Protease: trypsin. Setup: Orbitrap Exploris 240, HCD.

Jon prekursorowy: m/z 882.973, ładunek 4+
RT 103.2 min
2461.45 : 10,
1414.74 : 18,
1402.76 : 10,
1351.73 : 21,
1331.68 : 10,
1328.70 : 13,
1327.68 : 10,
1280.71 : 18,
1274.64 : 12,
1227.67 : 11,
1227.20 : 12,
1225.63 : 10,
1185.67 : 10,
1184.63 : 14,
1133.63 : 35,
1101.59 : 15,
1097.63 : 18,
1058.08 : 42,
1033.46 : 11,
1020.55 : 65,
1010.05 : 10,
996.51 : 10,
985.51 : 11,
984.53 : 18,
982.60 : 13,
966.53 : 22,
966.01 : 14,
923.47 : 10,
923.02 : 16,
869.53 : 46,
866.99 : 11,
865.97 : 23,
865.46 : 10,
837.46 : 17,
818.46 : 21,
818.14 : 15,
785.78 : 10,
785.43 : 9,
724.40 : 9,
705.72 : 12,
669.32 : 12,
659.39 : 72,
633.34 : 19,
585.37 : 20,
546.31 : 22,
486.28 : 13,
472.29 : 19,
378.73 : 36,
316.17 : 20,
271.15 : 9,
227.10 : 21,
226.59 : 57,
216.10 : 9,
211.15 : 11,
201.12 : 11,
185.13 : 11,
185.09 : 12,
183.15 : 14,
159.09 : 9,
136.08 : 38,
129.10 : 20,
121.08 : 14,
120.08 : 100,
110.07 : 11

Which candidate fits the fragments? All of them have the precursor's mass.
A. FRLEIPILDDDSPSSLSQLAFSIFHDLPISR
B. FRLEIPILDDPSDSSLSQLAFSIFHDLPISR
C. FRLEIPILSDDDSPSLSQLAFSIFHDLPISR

A

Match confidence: very strong, 99%
Peak annotations: 110.07 immonium H, 120.08 immonium F, 183.15 int(IP-CO), 185.09 int(SP), 201.12 int(SL), 211.15 int(IP), 216.10 int(SQ), 378.73 b6^2, 472.29 y4, 546.31 b4, 585.37 y5, 659.39 b5, 669.32 int(PILDDD), 705.72 y19^3, 837.46 y7, 865.97 y15^2, 869.53 b7, 966.01 y17^2, 966.53 y8-H2O, 982.60 b8, 984.53 y8, 1058.08 y19^2, 1097.63 b9, 1101.59 y20^2, 1184.63 y10, 1327.68 b11, 1328.70 b11 M+1, 1402.76 y12, 1414.74 b12
Likely also present: LAMVAFLGFAVQAAATGK [z=2] - 185.13 b2, 316.17 b3, 486.28 b5, 1020.55 y11, 1133.63 y12, 1280.71 y13, 1351.73 y14